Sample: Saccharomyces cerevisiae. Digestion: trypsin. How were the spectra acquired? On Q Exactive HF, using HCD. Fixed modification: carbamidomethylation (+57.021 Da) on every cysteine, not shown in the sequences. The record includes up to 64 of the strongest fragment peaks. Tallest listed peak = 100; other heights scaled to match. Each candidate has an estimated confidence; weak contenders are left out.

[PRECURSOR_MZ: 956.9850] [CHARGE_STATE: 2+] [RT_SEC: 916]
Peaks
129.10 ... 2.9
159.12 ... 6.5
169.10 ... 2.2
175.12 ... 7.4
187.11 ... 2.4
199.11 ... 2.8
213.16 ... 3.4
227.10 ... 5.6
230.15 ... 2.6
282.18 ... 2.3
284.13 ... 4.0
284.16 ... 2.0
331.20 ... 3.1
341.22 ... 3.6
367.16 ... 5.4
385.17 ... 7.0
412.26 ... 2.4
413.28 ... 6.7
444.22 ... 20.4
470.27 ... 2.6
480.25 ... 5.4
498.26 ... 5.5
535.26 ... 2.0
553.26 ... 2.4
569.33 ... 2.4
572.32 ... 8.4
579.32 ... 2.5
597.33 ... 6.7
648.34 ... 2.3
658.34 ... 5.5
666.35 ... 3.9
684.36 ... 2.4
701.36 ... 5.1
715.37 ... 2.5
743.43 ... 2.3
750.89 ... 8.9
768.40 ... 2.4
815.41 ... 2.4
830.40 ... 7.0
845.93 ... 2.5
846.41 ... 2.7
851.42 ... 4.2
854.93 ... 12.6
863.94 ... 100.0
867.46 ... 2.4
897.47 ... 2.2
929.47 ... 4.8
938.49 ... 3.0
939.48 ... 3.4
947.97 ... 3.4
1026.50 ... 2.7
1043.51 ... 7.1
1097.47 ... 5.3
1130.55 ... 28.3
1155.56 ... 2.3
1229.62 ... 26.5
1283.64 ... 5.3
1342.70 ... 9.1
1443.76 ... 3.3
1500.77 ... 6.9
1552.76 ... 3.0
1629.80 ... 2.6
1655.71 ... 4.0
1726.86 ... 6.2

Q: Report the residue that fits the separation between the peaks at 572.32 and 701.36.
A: The match is glutamate (E): gap 129.04, residue mass 129.04.

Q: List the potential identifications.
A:
- SVPEGTIVSNVEEKPGDR: 0.99

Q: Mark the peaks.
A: 159.12 = a2+; 175.12 = y1+; 187.11 = b2+; 199.11 = int PE-CO; 213.16 = int IV; 227.10 = int PE; 284.16 = b3+; 385.17 = int PEGT; 444.22 = y4+; 498.26 = int PEGTI; 553.26 = b6-H2O+; 572.32 = y5+; 597.33 = int PEGTIV; 666.35 = b7-H2O+; 684.36 = b7+; 701.36 = y6+; 750.89 = y14++; 815.41 = y15++; 830.40 = y7+; 854.93 = y16-H2O++; 863.94 = y16++; 929.47 = y8+; 947.97 = parent-H2O++; 1043.51 = y9+; 1130.55 = y10+; 1229.62 = y11+; 1342.70 = y12+; 1443.76 = y13+; 1500.77 = y14+; 1629.80 = y15+; 1726.86 = y16+

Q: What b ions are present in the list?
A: b2, b3 and b7.

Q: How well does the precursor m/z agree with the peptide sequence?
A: Calc. m/z 956.9842, error +0.9 ppm.

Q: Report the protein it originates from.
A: Large ribosomal subunit protein uL2B (RPL2B, P0CX46), residues 106 to 123.

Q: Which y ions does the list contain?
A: y1, y4, y5, y6, y7, y8, y9, y10, y11, y12, y13, y14, y15 and y16.